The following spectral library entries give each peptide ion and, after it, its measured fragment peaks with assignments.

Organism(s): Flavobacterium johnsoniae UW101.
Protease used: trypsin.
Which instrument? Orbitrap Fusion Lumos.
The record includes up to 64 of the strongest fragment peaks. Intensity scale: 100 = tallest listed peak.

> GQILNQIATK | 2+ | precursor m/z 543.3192
110.071[5]
120.080[8]
129.066[12]
129.102[26] y1-H2O
130.086[8] y1-NH3
136.076[9]
141.066[7]
145.060[5]
147.113[21] y1
157.133[7] internal IA-CO
169.061[42] b2-NH3
173.055[5]
175.119[5]
185.128[4] internal IA
186.087[100] b2
187.071[18]
189.087[5]
199.180[7] internal IL-CO
226.155[9]
227.175[5] internal IL
230.077[5]
238.665[4]
241.246[4]
242.078[8]
243.109[10] internal NQ
244.093[4]
244.166[61]
248.161[10] y2
254.150[11]
285.120[10]
295.103[5]
297.120[6]
299.171[19] b3
300.055[4]
319.198[17] y3
343.125[5]
350.171[5]
356.193[23] internal LNQ
407.229[20]
427.232[6] internal NQIA
432.282[10] y4
469.276[15] internal QILN
490.231[7]
506.303[6]
508.276[14]
532.254[6]
537.277[11]
560.341[8] y5
572.348[6]
655.346[24]
674.383[49] y6
684.346[8]
687.378[7]
756.393[34]
758.416[22]
787.467[76] y7
810.249[5]
843.429[26]
871.491[5]
882.439[5]
900.448[30]
900.553[52] y8
998.451[5]
1015.471[25]
Conf.: 99%

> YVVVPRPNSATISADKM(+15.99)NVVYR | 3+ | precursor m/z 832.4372
171.148[6] internal VV-CO
175.118[12] y1
199.143[5] internal VV
235.143[100] a2
244.128[6] internal DK
263.138[76] b2
338.181[8] y2
362.206[46] b3
431.249[5] y7-CH4SO(2+)
433.280[6] a4
437.249[11] y3
461.275[7] b4
463.249[10] y7(2+)
599.796[10] y10(2+)
624.337[6]
650.360[17] y5
706.364[7]
724.370[6]
733.396[28] y6-CH4SO
797.396[13] y6
805.103[5]
805.434[8]
811.105[44] prec-CH4SO(3+)
821.455[6]
861.491[23] y7-CH4SO
906.476[11]
922.504[12]
924.486[6]
925.489[22] y7
976.517[21] y8-CH4SO
986.020[45] y18-CH4SO(2+)
1009.012[5] y18-H2O(2+)
1009.507[6] y18-NH3(2+)
1013.542[5]
1018.019[33] y18(2+)
1035.557[18] y19-CH4SO(2+)
1040.514[16] y8
1047.552[17] y9-CH4SO
1055.597[7] a10
1067.554[14] y19(2+)
1068.054[20] y19(2+) 13C
1076.580[11]
1083.588[11] b10
1085.087[65] y20-CH4SO(2+)
1108.086[5] y20-H2O(2+)
1108.578[8] y20-NH3(2+)
1110.551[11]
1111.551[21] y9
1117.086[49] y20(2+)
1134.591[40] y10-CH4SO
1135.122[7]
1140.618[7]
1156.642[8] a11
1166.622[20] y21(2+)
1184.635[33] b11
1198.581[29] y10
1247.674[6] y11-CH4SO
1269.729[12] a12
1297.717[14] b12
1308.684[10]
1311.661[6] y11
1377.625[6]
1384.746[7] b13
1570.815[19] b15
Conf.: 99%

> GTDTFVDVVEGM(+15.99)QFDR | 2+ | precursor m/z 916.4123
159.076[8] b2
175.119[35] y1
189.087[5]
215.102[6]
217.082[19]
219.150[5]
221.128[16]
231.112[10]
247.145[5]
249.124[16]
256.093[17] b3-H2O
271.108[9]
274.103[8] b3
290.145[5] y2
300.119[9]
314.172[6] internal VDV
318.146[5]
339.130[5]
346.140[12] internal DTF-H2O
357.141[21] b4-H2O
362.171[8] internal FVD
364.150[8] internal DTF
369.177[5]
375.151[22] b4
377.982[6]
389.185[5]
401.030[5]
411.442[5]
429.198[5]
437.216[8] y3
459.188[15]
476.216[11]
486.200[9]
491.051[5]
494.224[5] a5
504.210[17] b5-H2O
522.216[8] b5
565.272[13] y4
603.277[7] b6-H2O
621.286[6] b6
648.307[6] y5-CH4SO
688.311[5]
705.332[43] y6-CH4SO
718.303[7] b7-H2O
736.319[8] b7
750.602[5]
769.329[26] y6
816.365[8]
817.371[9] b8-H2O
834.374[40] y7-CH4SO
898.374[27] y7
933.443[73] y8-CH4SO
997.440[33] y8
1032.510[48] y9-CH4SO
1062.483[8]
1096.511[20] y9
1130.519[10]
1147.537[100] y10-CH4SO
1211.536[45] y10
1246.607[62] y11-CH4SO
1257.895[6]
1310.605[31] y11
1393.677[19] y12-CH4SO
1457.678[6] y12
Conf.: 99%

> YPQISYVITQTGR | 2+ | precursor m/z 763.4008
129.102[9]
130.085[4]
136.075[25] immonium Y
141.368[4]
142.183[4]
144.076[3]
147.112[6]
154.031[3]
160.549[4]
169.176[4]
172.071[9]
175.118[8] y1
178.219[4]
183.054[4]
186.122[4]
188.381[4]
196.688[4]
198.123[5] internal PQ-CO
204.134[7]
204.922[4]
214.154[6] internal QI-CO
215.139[5] internal IT
226.118[54] internal PQ
230.112[4] internal TQ
233.128[16] a2
242.150[4] internal QI
261.123[11] b2
273.119[7]
291.166[15]
339.202[17] internal PQI
354.144[5]
357.176[5]
389.181[16] b3
404.250[8]
444.220[5] y4-NH3
461.246[7] y4
474.270[5] a4
502.267[10] b4
562.294[18] y5
647.336[8]
673.355[5] y12-NH3(2+)
675.377[34] y6
760.420[6]
774.445[23] y7
937.507[31] y8
1024.540[100] y9
1078.557[6]
1079.546[6]
1137.623[49] y10
1166.585[6]
1248.652[7] y11-NH3
1253.618[6]
1265.683[26] y11
Conf.: 99%

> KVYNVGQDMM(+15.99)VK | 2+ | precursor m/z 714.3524
123.739[6]
125.857[7]
129.102[100] y1-H2O
144.829[7]
147.113[11] y1
181.250[9]
183.149[16]
242.012[9]
246.180[13] y2
391.235[11] b3
460.255[17] y4-CH4SO
524.255[19] y4
542.447[12]
604.344[13] b5
654.215[10]
682.354[23] prec-CH4SO(2+)
698.358[16]
760.365[34] y7-CH4SO
824.363[46] y7
895.094[10]
904.440[14] b8
923.427[11] y8
973.479[32] y9-CH4SO
1035.485[12] b9
1037.462[14] y9
1136.534[38] y10-CH4SO
1200.535[27] y10
Conf.: 85%
Also possible: KVYNVGQDM(+15.99)MVK - 10%